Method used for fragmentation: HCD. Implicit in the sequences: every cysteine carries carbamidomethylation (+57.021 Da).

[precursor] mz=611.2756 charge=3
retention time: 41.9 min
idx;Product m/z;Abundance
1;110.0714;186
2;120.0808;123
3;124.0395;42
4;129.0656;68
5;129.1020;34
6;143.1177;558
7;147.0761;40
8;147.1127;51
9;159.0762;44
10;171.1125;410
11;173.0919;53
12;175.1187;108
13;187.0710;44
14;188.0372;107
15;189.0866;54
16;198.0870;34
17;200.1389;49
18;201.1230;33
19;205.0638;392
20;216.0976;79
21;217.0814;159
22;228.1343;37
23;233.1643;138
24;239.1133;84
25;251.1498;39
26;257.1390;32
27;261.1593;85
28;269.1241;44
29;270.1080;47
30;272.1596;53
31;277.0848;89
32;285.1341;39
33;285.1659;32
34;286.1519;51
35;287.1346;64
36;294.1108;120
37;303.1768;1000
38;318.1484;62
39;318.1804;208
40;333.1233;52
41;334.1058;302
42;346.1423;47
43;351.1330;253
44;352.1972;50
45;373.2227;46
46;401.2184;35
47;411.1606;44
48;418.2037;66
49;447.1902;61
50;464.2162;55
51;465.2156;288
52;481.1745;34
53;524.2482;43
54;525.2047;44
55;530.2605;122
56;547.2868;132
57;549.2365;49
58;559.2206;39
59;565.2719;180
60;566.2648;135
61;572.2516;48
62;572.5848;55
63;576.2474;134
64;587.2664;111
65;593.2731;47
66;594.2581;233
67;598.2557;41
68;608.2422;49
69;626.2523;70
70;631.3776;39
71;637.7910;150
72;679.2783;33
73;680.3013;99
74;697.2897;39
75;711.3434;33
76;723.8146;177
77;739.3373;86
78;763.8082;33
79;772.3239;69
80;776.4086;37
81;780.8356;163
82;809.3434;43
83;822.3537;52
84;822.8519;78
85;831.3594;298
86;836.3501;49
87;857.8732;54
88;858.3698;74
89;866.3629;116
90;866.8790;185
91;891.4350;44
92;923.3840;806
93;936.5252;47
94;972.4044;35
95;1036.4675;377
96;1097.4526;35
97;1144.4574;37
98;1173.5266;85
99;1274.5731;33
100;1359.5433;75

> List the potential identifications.
VATNGDTHLGGEDFDQR
Reliability: firm, 99%

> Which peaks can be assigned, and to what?
303.18 y2+ | 923.38 y8+ | 143.12 a2+ | 171.11 b2+ | 1036.47 y9+ | 831.36 y15++ | 110.07 H immonium | 866.88 y16++ | 565.27 y4+ | 723.81 y13++ | 780.84 y14++ | 217.08 int(DT) | 637.79 y11++ | 120.08 F immonium | 866.36 y7+ | 587.27 y10++ | 175.12 y1+ | 680.30 y5+ | 1173.53 y10+ | 239.11 int(TH) | 216.10 int(TN) | 822.85 y15-NH3++ | 858.37 y16-NH3++ | 772.32 y14-NH3++ | 418.20 y3+ | 287.13 int(ATN) | 189.09 int(DT-CO) | 857.87 y16-H2O++ | 173.09 int(AT) | 272.16 b3+ | 822.35 y15-H2O++ | 286.15 y2-NH3+ | 352.20 int(THL) | 187.07 int(GE) | 159.08 int(GE-CO) | 269.12 int(ATN-H2O) | 411.16 int(GDTH) | 891.44 b9-H2O+ | 809.34 y6+ | 251.15 int(HL) | 228.13 int(LGG) | 198.09 int(TN-H2O) | 1274.57 y11+ | 285.17 y2-H2O+

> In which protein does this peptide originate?
Endoplasmic reticulum chaperone BiP (HSPA5, P11021), residues 245 to 261.